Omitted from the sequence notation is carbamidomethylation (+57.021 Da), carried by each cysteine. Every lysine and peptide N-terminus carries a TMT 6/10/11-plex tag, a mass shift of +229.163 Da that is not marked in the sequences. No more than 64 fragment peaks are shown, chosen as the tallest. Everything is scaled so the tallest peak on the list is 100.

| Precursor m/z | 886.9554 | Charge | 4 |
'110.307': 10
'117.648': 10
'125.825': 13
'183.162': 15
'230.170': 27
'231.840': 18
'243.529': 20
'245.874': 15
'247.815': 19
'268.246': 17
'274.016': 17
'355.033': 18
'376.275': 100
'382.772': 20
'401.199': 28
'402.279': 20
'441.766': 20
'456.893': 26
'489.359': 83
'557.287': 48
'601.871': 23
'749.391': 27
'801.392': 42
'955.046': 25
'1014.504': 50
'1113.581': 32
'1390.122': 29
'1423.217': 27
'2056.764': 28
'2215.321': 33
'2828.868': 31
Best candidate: AEQQDVNVNPEITALQTMLAECQENLK (60%); or none of these (40%)
Precursor neutral mass: 3543.792 Da
Peak identities: 230.170: cleaved tag; 376.275: y1; 489.359: y2; 801.392: b5; 1014.504: b7; 1113.581: b8

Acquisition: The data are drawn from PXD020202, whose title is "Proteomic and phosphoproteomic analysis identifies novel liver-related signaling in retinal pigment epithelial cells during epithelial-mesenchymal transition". In terms of species, the sample is from Homo sapiens. Urea lysis, reduction/alkylation, trypsin digestion, TMT 10-plex labelling, high-pH reversed-phase fractionation (24 global, 12 Fe3+-IMAC phospho fractions), nano C18 LC on Q Exactive, data-dependent HCD top 12. Sample conditions: strain: hiPSC-derived retinal pigment epithelium (from IMR-90 fibroblast iPSCs); material: cells. Proteins were digested with trypsin. Instrument | Q Exactive. These are deconvoluted peaks, so an ion of higher charge, the precursor included, can appear at its 1+ m/z.